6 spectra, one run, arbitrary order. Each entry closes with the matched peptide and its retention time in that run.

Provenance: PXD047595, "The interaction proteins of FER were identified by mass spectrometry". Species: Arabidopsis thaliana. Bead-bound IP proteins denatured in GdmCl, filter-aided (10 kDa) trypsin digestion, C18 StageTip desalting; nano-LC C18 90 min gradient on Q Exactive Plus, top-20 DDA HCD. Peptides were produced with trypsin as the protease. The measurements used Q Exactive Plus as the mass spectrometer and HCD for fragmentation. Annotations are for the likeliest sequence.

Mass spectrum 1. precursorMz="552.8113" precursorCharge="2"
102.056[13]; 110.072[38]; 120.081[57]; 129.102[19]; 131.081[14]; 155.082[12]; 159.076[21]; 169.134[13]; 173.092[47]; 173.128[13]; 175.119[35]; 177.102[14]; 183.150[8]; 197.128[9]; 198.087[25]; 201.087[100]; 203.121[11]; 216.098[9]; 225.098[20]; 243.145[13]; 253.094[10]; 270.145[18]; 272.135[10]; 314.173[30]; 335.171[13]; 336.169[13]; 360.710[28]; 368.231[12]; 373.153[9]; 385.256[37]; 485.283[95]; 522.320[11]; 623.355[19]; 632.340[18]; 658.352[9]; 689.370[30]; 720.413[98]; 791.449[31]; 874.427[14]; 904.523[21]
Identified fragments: y1 +R = 175.119; y3 +PI = 385.256; y4 +H = 522.320; y5 +T = 623.355; y6 +P = 720.413; y6^2+ = 360.710; y7 +A = 791.449; y8 +L = 904.523; b2 +AE = 201.087; b3 +L = 314.173; y3-NH3 = 368.231; a2 = 173.092; internal-APT = 270.145; internal-PTH = 336.169; imm. E = 102.056; imm. H = 110.072
What it could be:
1) AELAPTHPIR, 99%
RT: 40.4 min

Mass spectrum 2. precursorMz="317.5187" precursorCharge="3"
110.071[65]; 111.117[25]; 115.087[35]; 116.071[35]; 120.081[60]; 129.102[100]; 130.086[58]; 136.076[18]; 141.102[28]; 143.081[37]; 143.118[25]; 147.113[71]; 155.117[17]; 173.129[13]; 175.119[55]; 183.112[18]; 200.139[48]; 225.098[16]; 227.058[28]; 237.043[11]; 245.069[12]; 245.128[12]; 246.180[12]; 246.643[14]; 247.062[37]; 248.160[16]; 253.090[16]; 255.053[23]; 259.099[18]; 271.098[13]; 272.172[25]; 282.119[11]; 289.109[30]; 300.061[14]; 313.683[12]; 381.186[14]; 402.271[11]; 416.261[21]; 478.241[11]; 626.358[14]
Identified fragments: y1 +K = 147.113; y2 +V = 246.180; y3^2+ +V = 173.129; y4 +G = 402.271; y6 +SH = 626.358; y6^2+ = 313.683; y1-H2O = 129.102; y1-NH3 = 130.086; a2 = 200.139; internal-SHG = 282.119; internal-SHGV = 381.186; internal-PSHGV = 478.241; imm. H = 110.071
What it could be:
1) NIPSHGVVK, 99%
RT: 31.4 min

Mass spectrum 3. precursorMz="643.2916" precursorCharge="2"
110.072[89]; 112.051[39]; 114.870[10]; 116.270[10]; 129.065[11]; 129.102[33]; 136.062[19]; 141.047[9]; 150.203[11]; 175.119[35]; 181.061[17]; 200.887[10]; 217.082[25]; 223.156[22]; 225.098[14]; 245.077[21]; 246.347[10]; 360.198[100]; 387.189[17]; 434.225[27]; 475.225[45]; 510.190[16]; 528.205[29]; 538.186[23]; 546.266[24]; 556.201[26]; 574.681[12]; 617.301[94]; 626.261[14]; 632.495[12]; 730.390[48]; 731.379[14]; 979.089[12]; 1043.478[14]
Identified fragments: y1 +R = 175.119; y3 +GQ = 360.198; y4 +N[Deamidated] = 475.225; y5 +A = 546.266; y6 +A = 617.301; y7 +I = 730.390; y8^2+ +H = 434.225; b2 +DE = 245.077; b5 +SSH = 556.201; b5-H2O = 538.186; a2 = 217.082; a5 = 528.205; internal-SH = 225.098; imm. H = 110.072
What it could be:
1) DESSHIAAN[Deamidated]GQR, 99%
RT: 27.7 min

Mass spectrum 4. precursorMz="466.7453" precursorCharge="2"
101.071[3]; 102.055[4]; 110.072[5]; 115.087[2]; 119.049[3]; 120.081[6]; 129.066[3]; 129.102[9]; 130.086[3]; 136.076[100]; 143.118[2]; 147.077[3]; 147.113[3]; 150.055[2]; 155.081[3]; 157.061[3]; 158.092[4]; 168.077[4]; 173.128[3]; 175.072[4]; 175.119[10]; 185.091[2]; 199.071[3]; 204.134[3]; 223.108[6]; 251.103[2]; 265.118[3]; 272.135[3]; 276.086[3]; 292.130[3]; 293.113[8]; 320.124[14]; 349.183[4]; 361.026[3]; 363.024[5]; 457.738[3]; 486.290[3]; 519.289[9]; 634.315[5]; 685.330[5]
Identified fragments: y1 +R = 175.119; y3 +SS = 349.183; y5 +GL = 519.289; y6 +D = 634.315; b2-H2O = 168.077; a1 = 101.071; a2 = 158.092; precursor-H2O^2+ = 457.738
What it could be:
1) QGLDGLSSR, 99%
RT: 48.0 min

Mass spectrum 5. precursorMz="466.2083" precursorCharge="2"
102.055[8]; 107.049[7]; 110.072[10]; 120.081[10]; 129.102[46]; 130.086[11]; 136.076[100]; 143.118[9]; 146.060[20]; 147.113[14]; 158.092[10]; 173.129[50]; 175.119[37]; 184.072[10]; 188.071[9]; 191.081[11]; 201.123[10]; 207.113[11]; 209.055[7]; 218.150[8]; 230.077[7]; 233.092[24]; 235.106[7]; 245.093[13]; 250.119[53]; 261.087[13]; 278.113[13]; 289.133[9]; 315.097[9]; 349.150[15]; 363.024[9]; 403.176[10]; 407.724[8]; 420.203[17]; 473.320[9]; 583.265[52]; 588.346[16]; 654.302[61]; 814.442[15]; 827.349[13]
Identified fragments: y1 +R = 175.119; y3 +NM = 420.203; y4 +Y = 583.265; y5 +A = 654.302; b2 +NY = 278.113; b3 +A = 349.150; y1-NH3 = 158.092; y2-NH3 = 289.133; y3-NH3 = 403.176; b2-NH3 = 261.087; a2 = 250.119; internal-YA-CO = 207.113; internal-YA = 235.106; imm. Y = 136.076
What it could be:
1) NYAYNMR, 95%
RT: 47.3 min

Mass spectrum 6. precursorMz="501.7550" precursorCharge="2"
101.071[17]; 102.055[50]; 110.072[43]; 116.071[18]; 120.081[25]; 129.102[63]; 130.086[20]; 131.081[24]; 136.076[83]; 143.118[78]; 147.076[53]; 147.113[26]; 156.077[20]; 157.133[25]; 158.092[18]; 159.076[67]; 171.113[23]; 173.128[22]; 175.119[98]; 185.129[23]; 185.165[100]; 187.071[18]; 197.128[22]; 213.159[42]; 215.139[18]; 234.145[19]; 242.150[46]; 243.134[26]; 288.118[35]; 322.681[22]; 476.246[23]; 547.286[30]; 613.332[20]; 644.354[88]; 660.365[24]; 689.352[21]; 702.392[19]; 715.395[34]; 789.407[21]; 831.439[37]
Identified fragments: y1 +R = 175.119; y5 = 644.354; y5^2+ = 322.681; y6 +A = 715.395; b2 +TG = 159.076; b3 +E = 288.118; y1-NH3 = 158.092; a2 = 131.081; imm. E = 102.055
What it could be:
1) TGEAPVC[Carbamidomethyl]LR, 98%
RT: 48.4 min